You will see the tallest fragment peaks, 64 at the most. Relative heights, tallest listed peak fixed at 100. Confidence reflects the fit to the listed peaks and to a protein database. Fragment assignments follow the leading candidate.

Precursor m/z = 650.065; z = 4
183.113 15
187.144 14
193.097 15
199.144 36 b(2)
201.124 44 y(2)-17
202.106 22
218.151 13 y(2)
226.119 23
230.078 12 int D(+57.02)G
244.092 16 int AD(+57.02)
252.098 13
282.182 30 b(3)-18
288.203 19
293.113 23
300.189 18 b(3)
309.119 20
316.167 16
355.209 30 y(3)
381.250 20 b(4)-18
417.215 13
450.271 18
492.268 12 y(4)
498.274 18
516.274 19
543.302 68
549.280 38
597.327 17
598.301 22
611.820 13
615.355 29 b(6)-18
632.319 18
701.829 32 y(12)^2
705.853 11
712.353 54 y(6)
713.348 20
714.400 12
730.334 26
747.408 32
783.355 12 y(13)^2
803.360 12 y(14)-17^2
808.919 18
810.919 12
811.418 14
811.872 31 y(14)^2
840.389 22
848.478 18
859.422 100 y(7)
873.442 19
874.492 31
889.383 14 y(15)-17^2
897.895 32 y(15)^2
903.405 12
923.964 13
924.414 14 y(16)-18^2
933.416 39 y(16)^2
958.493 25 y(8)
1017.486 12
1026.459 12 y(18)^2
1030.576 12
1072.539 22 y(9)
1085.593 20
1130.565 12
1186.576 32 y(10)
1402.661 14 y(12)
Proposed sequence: VVTVFSVAD(+57.02)GYSENNVFYGHHAK (prob. 0.70)

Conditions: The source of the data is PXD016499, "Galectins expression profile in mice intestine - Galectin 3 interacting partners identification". organism=Mus musculus. Enzyme used for proteolysis: trypsin. MS2 fragmentation method: HCD.